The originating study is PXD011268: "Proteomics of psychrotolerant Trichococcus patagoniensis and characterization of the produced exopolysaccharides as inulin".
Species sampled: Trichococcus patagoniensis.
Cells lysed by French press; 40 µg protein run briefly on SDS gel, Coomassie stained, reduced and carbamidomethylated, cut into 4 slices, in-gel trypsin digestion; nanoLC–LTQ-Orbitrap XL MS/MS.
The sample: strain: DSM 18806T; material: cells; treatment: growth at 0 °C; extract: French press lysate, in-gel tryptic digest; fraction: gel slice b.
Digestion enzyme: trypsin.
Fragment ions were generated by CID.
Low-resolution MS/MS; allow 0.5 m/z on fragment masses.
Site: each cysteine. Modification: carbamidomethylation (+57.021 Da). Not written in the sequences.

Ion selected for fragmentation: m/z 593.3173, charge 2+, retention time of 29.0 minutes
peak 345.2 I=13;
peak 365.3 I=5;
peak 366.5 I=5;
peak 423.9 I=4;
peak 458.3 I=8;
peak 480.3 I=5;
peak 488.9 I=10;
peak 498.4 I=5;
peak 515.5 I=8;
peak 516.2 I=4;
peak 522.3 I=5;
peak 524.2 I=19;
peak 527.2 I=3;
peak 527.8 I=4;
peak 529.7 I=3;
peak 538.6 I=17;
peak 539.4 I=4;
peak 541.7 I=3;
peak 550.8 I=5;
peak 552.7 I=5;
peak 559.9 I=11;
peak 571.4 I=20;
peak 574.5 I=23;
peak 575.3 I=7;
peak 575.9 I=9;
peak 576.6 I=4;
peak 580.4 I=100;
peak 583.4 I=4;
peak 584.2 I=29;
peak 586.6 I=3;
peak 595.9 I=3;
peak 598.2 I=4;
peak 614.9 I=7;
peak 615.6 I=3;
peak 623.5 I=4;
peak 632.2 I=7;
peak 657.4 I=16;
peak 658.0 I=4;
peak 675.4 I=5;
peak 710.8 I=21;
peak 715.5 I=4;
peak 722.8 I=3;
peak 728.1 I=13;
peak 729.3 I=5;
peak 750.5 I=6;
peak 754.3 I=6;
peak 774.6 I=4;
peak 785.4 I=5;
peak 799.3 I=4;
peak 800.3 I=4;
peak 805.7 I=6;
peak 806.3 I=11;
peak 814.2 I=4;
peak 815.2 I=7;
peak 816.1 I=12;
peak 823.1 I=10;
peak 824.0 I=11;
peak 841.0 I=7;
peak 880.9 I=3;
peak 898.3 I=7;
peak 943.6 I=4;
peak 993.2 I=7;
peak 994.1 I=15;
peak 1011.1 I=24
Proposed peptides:
1. DNGNDVIIGIR (very high, 99%)
Modified residues: none | Formula: C49H84N16O18 | Calculated mass: 1184.6149 Da | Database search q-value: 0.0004 | Organism: Trichococcus patagoniensis | Measured neutral mass: 1184.620 Da
Assignments:
345.2: y3
458.3: y4
571.4: y5
785.4: y7
516.2: b5
728.1: b7
898.3: b9
584.2: prec-18^2
729.3: b7 isotope